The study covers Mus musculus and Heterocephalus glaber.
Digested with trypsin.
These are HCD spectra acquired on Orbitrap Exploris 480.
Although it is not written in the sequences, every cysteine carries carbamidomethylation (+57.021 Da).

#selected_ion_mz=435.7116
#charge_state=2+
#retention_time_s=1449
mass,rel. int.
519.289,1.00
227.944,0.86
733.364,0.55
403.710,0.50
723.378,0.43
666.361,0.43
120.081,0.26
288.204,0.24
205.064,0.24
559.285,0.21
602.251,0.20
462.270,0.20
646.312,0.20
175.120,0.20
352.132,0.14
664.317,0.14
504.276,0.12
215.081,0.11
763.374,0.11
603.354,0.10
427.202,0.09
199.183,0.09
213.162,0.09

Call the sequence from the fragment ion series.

The precursor ion at m/z 435.7116 carries charge 2+, so its neutral mass is 869.409 Da.

From the C-terminus, the y series, with water plus one proton (19.018) as its origin:
y1 175.120: +156.102 = R
y? 462.270: +287.150 = a mass that would fit M + R
y? 519.289: +57.019 = G
y? 666.361: +147.072 = F
y? 723.378: +57.017 = G
Intact peptide (MH+) less the final y ion: 147.04 = M(+15.99)

b ladder (N-terminus first), start = proton (1.007):
b2 205.064: +204.057 = a mass that would fit G + M(+15.99)
b3 352.132: +147.068 = F

What the steps support is M[+15.9949]GFG{287.150}R; they leave the rest open.

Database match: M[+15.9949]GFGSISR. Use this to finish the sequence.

287.150 = SIS (calculated 287.148)
The peptide's calculated mass is 869.407 Da.

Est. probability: 99%
Peak identities: y(1) (175.12), y(4) (462.27), y(5) (519.29), y(6) (666.36), y(7) (723.38), b(2) (205.06), b(3) (352.13), prec-CH4SO(2+) (403.71), prec-NH3(2+) (427.20), imm. F (120.08)